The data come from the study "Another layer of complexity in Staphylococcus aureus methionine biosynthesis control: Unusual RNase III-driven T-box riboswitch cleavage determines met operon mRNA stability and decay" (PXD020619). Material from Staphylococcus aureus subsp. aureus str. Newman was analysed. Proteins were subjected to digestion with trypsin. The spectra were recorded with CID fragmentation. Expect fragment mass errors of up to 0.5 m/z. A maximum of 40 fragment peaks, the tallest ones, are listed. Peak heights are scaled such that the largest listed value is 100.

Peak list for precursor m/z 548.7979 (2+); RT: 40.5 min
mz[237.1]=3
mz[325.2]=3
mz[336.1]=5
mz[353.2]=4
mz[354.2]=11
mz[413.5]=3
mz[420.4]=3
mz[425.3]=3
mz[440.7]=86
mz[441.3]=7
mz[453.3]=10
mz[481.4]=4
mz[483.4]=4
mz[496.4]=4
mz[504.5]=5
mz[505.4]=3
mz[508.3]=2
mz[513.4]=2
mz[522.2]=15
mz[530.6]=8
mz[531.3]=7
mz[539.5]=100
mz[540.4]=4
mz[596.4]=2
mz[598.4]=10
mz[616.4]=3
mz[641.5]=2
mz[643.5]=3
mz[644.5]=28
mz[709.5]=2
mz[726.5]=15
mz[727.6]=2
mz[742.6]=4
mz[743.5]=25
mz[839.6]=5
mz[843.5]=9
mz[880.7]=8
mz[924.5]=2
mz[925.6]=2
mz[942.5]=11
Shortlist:
#1 SEHVYNLVK[+8.0142] [very high, 99%]
Modifications: a heavy SILAC label on K9; Chemical formula: C43[13C]6H77N11[15N]2O15; Calculated monoisotopic mass: 1095.5804 Da; Cleavages seen: 6 of 8; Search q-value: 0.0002; Source protein: NADPH-dependent oxidoreductase (NWMN_0373, A0A0H3KED1); Protein positions: 2-10; Taxon: Staphylococcus aureus; Observed mass: 1095.581 Da; Residues whose order the peaks leave open: S1-E2, N6-L7
Explained peaks: y4 at 481.4, y5 at 644.5, y6 at 743.5, y7 at 880.7, y7 2+ at 440.7, b3 at 354.2, b4 at 453.3, b5 at 616.4, b7 at 843.5, b8 at 942.5, y6-NH3 at 726.5, b3-H2O at 336.1, b5-H2O at 598.4, b8-H2O at 924.5, a4 at 425.3, precursor-H2O 2+ at 539.5, y6-NH3 isotope at 727.6